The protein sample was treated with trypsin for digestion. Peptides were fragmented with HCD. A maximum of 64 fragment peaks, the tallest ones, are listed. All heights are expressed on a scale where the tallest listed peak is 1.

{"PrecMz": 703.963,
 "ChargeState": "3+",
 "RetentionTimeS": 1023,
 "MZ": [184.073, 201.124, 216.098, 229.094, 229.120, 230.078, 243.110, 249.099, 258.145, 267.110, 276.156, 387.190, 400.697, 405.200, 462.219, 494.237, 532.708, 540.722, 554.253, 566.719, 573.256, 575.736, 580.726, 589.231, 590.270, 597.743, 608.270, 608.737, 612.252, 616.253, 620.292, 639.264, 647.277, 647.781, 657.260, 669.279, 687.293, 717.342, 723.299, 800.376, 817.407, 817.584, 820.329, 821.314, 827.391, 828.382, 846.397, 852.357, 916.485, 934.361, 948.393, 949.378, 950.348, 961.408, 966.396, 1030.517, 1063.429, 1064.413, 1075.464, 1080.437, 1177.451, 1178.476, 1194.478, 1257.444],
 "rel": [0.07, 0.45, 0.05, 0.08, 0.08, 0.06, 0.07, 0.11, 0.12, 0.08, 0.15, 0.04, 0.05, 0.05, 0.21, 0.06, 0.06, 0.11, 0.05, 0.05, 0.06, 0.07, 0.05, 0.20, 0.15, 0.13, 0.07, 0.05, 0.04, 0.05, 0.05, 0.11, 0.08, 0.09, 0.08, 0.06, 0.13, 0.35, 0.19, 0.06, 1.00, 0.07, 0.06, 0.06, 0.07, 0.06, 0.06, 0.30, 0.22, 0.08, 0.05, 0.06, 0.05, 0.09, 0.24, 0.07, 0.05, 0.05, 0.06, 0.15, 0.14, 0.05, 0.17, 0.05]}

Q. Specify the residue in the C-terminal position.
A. K, that is, lysine.

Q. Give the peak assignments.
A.
276.16  y2
405.20  y3
620.29  y5
717.34  y6
846.40  y7
961.41  y8
1075.46  y9
267.11  b2
657.26  b5
820.33  b6
934.36  b7
258.15  y2-H2O
387.19  y3-H2O
828.38  y7-H2O
249.10  b2-H2O
639.26  b5-H2O
566.72  b9-NH3++

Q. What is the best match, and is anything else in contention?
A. EHFENYNTNDEPNTEEK
Match confidence: near certain
Apparently also in the isolation window: DIQHNDENNNVINQGEEK, 3+, precursor 703.99. Ions: b2 229.12, y4 462.22, b4 494.24, y7 817.41, b7 852.36, b8 966.40, y9 1030.52, b9 1080.44, b10 1194.48